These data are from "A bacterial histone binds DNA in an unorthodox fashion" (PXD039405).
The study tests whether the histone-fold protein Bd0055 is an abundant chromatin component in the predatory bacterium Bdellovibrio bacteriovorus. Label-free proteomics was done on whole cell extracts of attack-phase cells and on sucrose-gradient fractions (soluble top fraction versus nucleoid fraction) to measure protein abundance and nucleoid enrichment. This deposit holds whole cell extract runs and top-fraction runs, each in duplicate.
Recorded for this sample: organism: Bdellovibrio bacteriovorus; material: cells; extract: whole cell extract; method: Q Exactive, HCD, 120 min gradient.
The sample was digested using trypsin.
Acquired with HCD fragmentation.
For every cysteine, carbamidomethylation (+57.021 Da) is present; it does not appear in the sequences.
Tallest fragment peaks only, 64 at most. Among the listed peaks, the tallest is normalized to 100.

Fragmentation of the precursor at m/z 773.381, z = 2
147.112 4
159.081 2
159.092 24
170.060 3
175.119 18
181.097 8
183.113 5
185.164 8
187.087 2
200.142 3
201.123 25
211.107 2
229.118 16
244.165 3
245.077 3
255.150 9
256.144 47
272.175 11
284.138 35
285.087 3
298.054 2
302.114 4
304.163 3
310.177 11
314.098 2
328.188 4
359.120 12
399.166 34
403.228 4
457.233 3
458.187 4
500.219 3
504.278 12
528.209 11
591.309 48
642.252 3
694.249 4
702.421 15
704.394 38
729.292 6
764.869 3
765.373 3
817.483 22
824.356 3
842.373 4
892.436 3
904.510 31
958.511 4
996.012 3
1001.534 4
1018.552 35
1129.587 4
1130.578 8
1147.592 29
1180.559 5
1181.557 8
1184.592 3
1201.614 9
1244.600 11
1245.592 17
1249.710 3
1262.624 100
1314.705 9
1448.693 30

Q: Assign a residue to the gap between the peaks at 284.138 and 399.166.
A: Observed difference: 115.028. Matching residue: aspartate (D). Residue mass: 115.027.

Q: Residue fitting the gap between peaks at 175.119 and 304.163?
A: Between the peaks lies a gap of 129.044, matching glutamate (E), for which the residue mass is 129.043.

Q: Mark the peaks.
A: y1 175.119; y2 304.163; y3 403.228; y4 504.278; y5 591.309; y6 704.394; y7 817.483; y8 904.510; y9 1018.552; y10 1147.592; y11 1262.624; y12 1448.693; b2 284.138; b3 399.166; b4 528.209; b5 642.252; b7 842.373; y9-NH3 1001.534; y10-H2O 1129.587; y10-NH3 1130.578; y11-NH3 1245.592; b7-H2O 824.356; a2 256.144; parent-NH3++ 764.869; int(SL-H2O) 183.113; int(SL) 201.123; int(VE-H2O) 211.107; int(VE) 229.118; int(DE) 245.077; int(WD) 302.114; int(DEN) 359.120; imm W 159.092; parent-NH3++ iso1 765.373

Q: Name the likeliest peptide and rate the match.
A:
#1 PWDENSLISTVER	99%

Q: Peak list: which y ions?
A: y1, y2, y3, y4, y5, y6, y7, y8, y9, y10, y11 and y12.

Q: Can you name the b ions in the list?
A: b2, b3, b4, b5 and b7.

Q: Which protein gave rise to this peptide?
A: Transcriptional regulator (B9G79_12095, A0A1Z3N9U7, Bdellovibrio bacteriovorus), residues 129 to 141.